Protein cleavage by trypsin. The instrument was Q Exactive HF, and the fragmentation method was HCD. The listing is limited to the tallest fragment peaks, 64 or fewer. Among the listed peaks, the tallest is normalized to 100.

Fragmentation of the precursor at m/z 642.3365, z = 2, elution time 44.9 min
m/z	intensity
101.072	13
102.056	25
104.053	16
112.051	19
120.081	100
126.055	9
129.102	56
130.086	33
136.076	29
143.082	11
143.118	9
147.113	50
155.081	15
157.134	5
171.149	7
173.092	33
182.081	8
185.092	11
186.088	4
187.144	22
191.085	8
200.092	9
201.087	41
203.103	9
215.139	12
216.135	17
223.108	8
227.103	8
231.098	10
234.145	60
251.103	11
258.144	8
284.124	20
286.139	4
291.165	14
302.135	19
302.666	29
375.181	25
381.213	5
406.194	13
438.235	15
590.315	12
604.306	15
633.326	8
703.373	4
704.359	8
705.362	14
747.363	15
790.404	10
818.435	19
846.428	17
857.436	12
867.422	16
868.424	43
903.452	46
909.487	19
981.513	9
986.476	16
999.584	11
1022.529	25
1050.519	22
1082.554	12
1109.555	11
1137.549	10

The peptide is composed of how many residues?
Residues: 12.

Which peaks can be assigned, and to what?
m/z 147.113: y1 +K
m/z 234.145: y2 +S
m/z 381.213: y3 +F
m/z 438.235: y4 +G
m/z 909.487: y9
m/z 375.181: b3 +SMR
m/z 747.363: b7
m/z 846.428: b8 +V
m/z 903.452: b9 +G
m/z 1050.519: b10 +F
m/z 1137.549: b11 +S
m/z 129.102: y1-H2O
m/z 130.086: y1-NH3
m/z 216.135: y2-H2O
m/z 191.085: a2
m/z 818.435: a8
m/z 1022.529: a10
m/z 1109.555: a11
m/z 633.326: prec-H2O++
m/z 104.053: imm. M
m/z 120.081: imm. F

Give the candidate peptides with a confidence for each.
* SMRPAFGVGFSK 0.99